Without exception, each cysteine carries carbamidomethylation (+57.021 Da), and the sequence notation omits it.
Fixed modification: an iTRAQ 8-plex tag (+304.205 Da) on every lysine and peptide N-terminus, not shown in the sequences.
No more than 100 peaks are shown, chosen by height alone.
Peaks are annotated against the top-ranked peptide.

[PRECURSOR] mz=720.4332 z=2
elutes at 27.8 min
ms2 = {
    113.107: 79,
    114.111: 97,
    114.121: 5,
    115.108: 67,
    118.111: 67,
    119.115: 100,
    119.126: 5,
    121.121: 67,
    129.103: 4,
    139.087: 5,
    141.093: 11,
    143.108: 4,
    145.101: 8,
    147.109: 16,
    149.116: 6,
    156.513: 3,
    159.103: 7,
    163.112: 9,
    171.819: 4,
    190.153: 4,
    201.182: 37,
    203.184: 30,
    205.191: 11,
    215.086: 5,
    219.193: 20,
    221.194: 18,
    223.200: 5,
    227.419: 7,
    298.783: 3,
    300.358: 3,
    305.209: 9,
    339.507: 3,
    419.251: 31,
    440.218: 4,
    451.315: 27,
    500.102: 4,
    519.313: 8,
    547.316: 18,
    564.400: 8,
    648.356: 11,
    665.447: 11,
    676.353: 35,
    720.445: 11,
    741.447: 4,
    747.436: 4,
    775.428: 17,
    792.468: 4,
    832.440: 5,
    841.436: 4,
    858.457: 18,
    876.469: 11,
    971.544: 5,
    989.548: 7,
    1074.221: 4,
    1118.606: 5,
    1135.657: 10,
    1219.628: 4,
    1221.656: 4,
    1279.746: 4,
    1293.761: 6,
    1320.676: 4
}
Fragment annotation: 113.107 -> tag reporter, 114.111 -> tag reporter, 114.121 -> tag reporter, 115.108 -> tag reporter, 118.111 -> tag reporter, 119.115 -> tag reporter, 121.121 -> tag reporter, 305.209 -> whole tag, 419.251 -> b1, 451.315 -> y1, 519.313 -> a2, 547.316 -> b2, 564.400 -> y2, 648.356 -> a3, 665.447 -> y3, 676.353 -> b3, 775.428 -> b4, 858.457 -> b5-18, 876.469 -> b5, 971.544 -> b6-18, 989.548 -> b6
Likeliest peptide: NQEVTIK (0.99)
Modifications: only the fixed ones
Calculated mass: 1438.8605 Da
Mass error: -6.0 ppm

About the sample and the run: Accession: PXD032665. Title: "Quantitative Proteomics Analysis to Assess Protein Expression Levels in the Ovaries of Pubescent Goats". Taxonomy: Capra hircus. Conditions of this sample: strain: Anhui white goat; material: ovary; itraq mix: prepubertal and pubertal ovaries. Digest: trypsin. Instrument = Q Exactive HF.